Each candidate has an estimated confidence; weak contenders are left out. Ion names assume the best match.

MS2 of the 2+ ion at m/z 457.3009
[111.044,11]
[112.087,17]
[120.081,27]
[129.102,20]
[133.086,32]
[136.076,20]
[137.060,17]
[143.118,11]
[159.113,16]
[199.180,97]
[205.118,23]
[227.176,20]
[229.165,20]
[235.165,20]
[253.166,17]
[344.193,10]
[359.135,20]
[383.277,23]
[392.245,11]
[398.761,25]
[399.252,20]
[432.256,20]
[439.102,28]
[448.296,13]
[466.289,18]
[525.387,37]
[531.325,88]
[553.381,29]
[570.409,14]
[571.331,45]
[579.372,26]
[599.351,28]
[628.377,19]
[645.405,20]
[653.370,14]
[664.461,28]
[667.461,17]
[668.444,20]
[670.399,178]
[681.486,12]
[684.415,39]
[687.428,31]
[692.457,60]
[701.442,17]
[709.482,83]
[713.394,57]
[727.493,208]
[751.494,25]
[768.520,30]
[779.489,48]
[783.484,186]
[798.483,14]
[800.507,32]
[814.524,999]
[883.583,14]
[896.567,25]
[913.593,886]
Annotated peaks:
mz,ion
205.118,y2 +SV
531.325,y5 +GLR
687.428,y6 +R
800.507,y7 +I
227.176,b2 +II
383.277,b3 +R
553.381,b5 +GL
709.482,b6 +R
398.761,b7^2 +S
344.193,y3-NH3
670.399,y6-NH3
783.484,y7-NH3
392.245,y7-NH3^2
692.457,b6-NH3
779.489,b7-NH3
199.180,a2
525.387,a5
681.486,a6
448.296,prec-H2O^2
913.593,prec
112.087,immonium R-NH3
Peptide candidates:
1. IIRGLRSV [99%]
Calculated mass: 912.5869 Da
Matched intensity: 49%
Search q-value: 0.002
Taxon: Homo sapiens
Neutral mass: 912.587 Da
Stretches of unproven order: G4-L5

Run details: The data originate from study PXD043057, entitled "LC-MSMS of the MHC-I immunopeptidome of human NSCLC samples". The sample comes from Homo sapiens. Conditions of this sample: material: lung tumor tissue; clinical group: non-small cell lung carcinoma; extract: MHC class I immunoprecipitation (W6/32), eluted peptides. The peptides were not produced by a protease digestion step. Acquisition instrument: orbitrap.